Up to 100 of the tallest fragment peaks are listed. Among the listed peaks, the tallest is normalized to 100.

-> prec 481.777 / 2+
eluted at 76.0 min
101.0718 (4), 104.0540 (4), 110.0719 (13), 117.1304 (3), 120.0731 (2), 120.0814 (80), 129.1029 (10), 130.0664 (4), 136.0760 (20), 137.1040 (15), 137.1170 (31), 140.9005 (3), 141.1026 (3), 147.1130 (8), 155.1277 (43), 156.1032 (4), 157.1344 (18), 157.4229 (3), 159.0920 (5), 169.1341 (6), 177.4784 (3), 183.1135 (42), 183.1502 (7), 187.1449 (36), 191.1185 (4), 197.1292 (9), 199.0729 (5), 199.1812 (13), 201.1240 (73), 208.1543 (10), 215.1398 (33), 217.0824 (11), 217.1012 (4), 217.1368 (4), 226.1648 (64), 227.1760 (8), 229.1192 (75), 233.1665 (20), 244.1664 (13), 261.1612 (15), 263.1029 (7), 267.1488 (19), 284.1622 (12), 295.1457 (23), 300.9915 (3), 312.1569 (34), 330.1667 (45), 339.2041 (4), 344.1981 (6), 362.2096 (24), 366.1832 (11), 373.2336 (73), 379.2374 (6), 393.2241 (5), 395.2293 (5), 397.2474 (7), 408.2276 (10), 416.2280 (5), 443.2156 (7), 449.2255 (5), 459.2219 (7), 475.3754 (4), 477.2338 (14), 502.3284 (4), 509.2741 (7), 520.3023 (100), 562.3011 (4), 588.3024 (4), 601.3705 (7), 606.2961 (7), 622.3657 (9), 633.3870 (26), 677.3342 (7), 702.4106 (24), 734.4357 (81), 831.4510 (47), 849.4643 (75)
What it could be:
#1 LDTIFFAK[+8.0142], probability 0.99
Mods: a heavy SILAC label on K8
Cleavages seen: 7 of 7
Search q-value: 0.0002
Source protein: Ubiquitin carboxyl-terminal hydrolase isozyme L5 (UCHL5, Q9Y5K5)
Protein's organism: Homo sapiens
Peak labels:
imm(F) 120.0814
y1-H2O 137.1170
y1 155.1277
int TI-CO 187.1449
int TI-H2O 197.1292
int DT-H2O 199.0729
a2 201.1240
y2-H2O 208.1543
int TI 215.1398
int DT 217.0824
y2 226.1648
b2 229.1192
int IF-CO 233.1665
int IF 261.1612
int FF-CO 267.1488
int FF 295.1457
b3-H2O 312.1569
b3 330.1667
int TIF-H2O 344.1981
int TIF 362.2096
int FFA 366.1832
y3 373.2336
int IFF 408.2276
y7-H2O^2 416.2280
int DTIF 477.2338
int TIFF 509.2741
y4 520.3023
y5 633.3870
y6 734.4357
y7-H2O 831.4510
y7 849.4643

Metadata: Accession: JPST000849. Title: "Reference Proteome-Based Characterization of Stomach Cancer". Organism(s): Homo sapiens. Sample conditions: strain: SNU-16; material: cells; health: stomach cancer; fraction: fraction 6. The digesting enzyme was trypsin. Mass spectrometer: Q Exactive. Fragmentation method: HCD.